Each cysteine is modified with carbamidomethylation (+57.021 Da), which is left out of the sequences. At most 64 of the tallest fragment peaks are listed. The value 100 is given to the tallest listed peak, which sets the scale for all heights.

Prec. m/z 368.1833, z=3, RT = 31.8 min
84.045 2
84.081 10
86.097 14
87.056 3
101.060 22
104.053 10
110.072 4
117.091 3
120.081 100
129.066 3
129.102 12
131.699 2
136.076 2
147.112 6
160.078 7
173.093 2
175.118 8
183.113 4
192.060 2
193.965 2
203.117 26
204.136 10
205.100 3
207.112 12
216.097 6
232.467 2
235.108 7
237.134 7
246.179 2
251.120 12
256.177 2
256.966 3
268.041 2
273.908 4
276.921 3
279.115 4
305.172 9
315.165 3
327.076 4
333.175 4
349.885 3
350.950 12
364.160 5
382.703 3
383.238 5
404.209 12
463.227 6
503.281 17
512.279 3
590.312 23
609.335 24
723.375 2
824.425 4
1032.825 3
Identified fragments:
  147.11 y1
  246.18 y2
  383.24 y3
  512.28 y4
  609.34 y5
  305.17 y5(2+)
  723.38 y6
  824.43 y7
  279.12 b2
  129.10 y1-H2O
  251.12 a2
  216.10 internal-TN
  237.13 internal-HV
  364.16 internal-PEH
  463.23 internal-PEHV
  84.05 Imm-E-H2O
  84.08 Imm-K-NH3
  87.06 Imm-N
  104.05 Imm-M
  110.07 Imm-H
  120.08 Imm-F
Matches:
  FMTNPEHVK (very strong)
Mods: none
Formula: C49H75N13O14S
Monoisotopic mass: 1101.5277 Da
Mass error: +0.3 ppm
Backbone bonds with an ion: 7 of 8
Organism: Bacillus atrophaeus
Stretches of unproven order: F1-M2

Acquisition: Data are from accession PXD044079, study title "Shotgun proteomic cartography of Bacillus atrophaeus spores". organism=Bacillus atrophaeus ATCC 9372. The digestion used trypsin. Measurements were performed with Q Exactive HF as the instrument.